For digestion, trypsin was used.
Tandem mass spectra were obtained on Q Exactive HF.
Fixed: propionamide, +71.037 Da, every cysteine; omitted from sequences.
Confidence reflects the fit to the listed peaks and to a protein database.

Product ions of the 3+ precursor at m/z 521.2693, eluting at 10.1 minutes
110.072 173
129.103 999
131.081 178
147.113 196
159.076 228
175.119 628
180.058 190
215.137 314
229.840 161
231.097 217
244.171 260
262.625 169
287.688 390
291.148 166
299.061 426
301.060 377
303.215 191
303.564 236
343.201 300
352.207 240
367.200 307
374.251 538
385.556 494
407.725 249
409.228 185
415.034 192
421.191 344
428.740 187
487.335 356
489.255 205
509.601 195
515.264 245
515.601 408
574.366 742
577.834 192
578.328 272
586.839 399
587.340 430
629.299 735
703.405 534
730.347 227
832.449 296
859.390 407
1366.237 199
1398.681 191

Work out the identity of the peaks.
175.12	y1 +R
303.22	y2 +K
374.25	y3 +A
487.34	y4 +L
244.17	y4^2
574.37	y5 +S
287.69	y5^2
703.41	y6 +E
352.21	y6^2
832.45	y7 +E
629.30	b5
730.35	b6 +T
859.39	b7 +E
343.20	y6-H2O^2
407.73	y7-H2O^2
421.19	b7-H2O^2
515.26	parent-H2O^3
231.10	TE internal
515.60	parent-H2O^3 isotope

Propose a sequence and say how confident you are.
1. QRNTETEESLAKR	near certain, 99%